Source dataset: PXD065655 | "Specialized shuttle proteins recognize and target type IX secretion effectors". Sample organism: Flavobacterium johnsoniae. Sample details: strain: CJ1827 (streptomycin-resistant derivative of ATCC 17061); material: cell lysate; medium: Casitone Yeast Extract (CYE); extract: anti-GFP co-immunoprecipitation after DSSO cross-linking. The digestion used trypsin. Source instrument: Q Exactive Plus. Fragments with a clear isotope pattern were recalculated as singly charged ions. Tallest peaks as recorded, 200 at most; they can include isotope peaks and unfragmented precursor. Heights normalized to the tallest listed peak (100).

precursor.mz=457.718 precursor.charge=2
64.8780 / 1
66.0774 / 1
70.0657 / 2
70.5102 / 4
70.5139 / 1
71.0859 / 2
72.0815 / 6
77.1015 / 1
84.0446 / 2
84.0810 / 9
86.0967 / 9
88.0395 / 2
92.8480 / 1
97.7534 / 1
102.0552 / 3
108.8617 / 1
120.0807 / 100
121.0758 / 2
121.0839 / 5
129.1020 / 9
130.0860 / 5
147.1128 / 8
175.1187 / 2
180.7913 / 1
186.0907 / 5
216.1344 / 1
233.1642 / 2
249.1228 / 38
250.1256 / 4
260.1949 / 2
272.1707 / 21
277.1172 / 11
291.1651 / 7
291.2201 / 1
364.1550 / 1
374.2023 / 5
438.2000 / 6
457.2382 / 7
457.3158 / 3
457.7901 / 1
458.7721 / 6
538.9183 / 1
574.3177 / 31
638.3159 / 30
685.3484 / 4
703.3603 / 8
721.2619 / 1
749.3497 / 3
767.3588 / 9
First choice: FESIM[Oxidation]GSK
Confidence: 99%
Competing matches: n/a
Modified residues: oxidation on M5 | Elemental formula: C39H63N9O14S | Theoretical neutral mass: 913.4215 Da | Cleavages seen: 5 of 7 | Protein match: Uncharacterized protein (SAMN05444388_101867, A0A1M5HHU3) | Protein positions: 68-75 | Species: Flavobacterium johnsoniae | Residues the ladder does not order: S3-I4, G6-S7
Fragment ions: 84.04 Imm-E-H2O | 84.08 Imm-K-NH3 | 86.10 Imm-L/I | 102.06 Imm-E | 120.08 Imm-F | 121.08 Imm-F isotope | 129.10 y1-H2O | 130.09 y1-NH3 | 147.11 y1 | 216.13 y2-H2O | 249.12 a2 | 250.13 a2 isotope | 277.12 b2 | 291.17 y3 | 374.20 y4-CH4SO | 438.20 y4 | 574.32 y6-CH4SO | 638.32 y6 | 703.36 y7-CH4SO | 749.35 y7-H2O | 767.36 y7